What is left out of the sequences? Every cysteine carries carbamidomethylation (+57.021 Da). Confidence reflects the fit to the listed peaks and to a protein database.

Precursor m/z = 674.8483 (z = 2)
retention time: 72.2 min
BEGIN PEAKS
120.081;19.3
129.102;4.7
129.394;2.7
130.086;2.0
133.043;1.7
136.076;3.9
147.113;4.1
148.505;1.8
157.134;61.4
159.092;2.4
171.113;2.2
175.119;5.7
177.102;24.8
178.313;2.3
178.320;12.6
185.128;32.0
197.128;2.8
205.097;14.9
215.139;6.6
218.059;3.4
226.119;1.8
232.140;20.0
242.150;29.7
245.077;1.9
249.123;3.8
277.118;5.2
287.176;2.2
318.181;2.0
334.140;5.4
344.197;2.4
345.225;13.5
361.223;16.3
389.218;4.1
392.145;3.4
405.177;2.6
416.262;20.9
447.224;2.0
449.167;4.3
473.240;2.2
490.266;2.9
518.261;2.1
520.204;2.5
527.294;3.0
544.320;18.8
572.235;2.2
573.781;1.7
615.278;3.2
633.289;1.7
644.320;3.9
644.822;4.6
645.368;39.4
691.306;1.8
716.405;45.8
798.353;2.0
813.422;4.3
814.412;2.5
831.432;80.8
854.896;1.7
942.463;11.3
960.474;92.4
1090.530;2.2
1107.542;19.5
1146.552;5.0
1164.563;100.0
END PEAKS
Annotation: 175.119 -> y1 +R | 232.140 -> y2 +G | 345.225 -> y3 +L | 416.262 -> y4 +A | 544.320 -> y5 +Q | 645.368 -> y6 +T | 716.405 -> y7 +A | 831.432 -> y8 +N(deam) | 960.474 -> y9 +E | 1107.542 -> y10 +F | 1164.563 -> y11 +G | 185.128 -> b2 +AL | 242.150 -> b3 +G | 389.218 -> b4 +F | 518.261 -> b5 +E | 633.289 -> b6 +N(deam) | 527.294 -> y5-NH3 | 813.422 -> y8-H2O | 814.412 -> y8-NH3 | 942.463 -> y9-H2O | 1146.552 -> y11-H2O | 573.781 -> y11-H2O++ | 615.278 -> b6-H2O | 157.134 -> a2 | 361.223 -> a4 | 490.266 -> a5 | 171.113 -> internal-LG | 177.102 -> internal-GF-CO | 205.097 -> internal-GF | 245.077 -> internal-EN(deam) | 249.123 -> internal-FE-CO | 277.118 -> internal-FE | 318.181 -> internal-LGF | 334.140 -> internal-GFE | 392.145 -> internal-FEN(deam) | 447.224 -> internal-LGFE | 449.167 -> internal-GFEN(deam) | 120.081 -> imm(F)
Rank 1: ALGFEN(deam)ATQALGR
P(correct): 99%
Modified residues: deamidation on N6
Share of listed intensity explained: 90%
Cleavages seen: 11 of 12
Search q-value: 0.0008
Protein: Galectin-3-binding protein (LGALS3BP, Q08380)
Organism: Homo sapiens
Stretches of unproven order: A1-L2

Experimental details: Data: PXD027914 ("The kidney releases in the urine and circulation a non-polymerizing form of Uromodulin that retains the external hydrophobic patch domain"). In terms of species, the sample is from Homo sapiens. Conditions of this sample: method: Orbitrap Fusion Lumos, trypsin digest, EThcD. Proteins were proteolysed with trypsin. Fragmentation by HCD.